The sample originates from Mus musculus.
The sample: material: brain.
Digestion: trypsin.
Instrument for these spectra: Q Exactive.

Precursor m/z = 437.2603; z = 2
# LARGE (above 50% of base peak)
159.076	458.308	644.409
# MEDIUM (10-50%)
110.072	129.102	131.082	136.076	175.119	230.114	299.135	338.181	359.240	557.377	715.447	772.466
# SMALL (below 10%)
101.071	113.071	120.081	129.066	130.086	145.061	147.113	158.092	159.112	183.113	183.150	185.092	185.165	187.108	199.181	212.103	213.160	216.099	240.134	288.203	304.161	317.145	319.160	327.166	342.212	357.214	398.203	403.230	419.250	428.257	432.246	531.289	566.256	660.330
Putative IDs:
1. TGASVVAIR (prob. 0.99)
Modifications: none | Formula: C37H68N12O12 | Theoretical neutral mass: 872.5080 Da | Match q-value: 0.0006 | Species: Mus musculus | Precursor neutral mass: 872.506 Da | Residues whose order the peaks leave open: none
Peak labels: 101.071 (internal-GA-CO); 129.066 (internal-GA); 131.082 (a2); 158.092 (y1-NH3); 159.076 (b2); 159.112 (internal-SV-CO); 175.119 (y1); 187.108 (internal-SV); 212.103 (b3-H2O); 216.099 (internal-GAS); 230.114 (b3); 288.203 (y2); 299.135 (b4-H2O); 317.145 (b4); 342.212 (y3-NH3); 357.214 (internal-ASVV); 359.240 (y3); 398.203 (b5-H2O); 428.257 (p-H2O^2); 458.308 (y4); 557.377 (y5); 644.409 (y6); 715.447 (y7); 772.466 (y8)